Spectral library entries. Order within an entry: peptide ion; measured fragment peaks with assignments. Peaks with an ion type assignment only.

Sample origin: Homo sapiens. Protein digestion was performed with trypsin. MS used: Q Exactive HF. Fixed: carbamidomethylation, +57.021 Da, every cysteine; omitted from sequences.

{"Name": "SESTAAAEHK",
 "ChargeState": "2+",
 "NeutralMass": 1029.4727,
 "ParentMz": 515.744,
 "mz": [102.056, 110.072, 129.103, 130.087, 143.082, 147.113, 173.093, 189.087, 199.071, 217.082, 249.096, 266.162, 267.109, 284.172, 286.104, 304.114, 338.144, 387.154, 395.204, 409.181, 413.213, 466.238, 484.251, 555.290, 626.326, 727.377, 814.401],
 "rel": [5, 18, 9, 3, 6, 3, 2, 100, 3, 59, 2, 18, 6, 34, 9, 5, 2, 2, 6, 2, 7, 2, 11, 14, 14, 6, 9],
 "ion": ["immonium E", "immonium H", "y1-18", "y1-17", "int(AA)", "y1", "int(TA)", "a2", "b2-18", "b2", "int(EH-18)", "y2-18", "int(EH)", "y2", "b3-18", "b3", "int(AEH)", "b4-18", "y3-18", "int(AAEH)", "y3", "y4-18", "y4", "y5", "y6", "y7", "y8"]}
Confidence: 0.99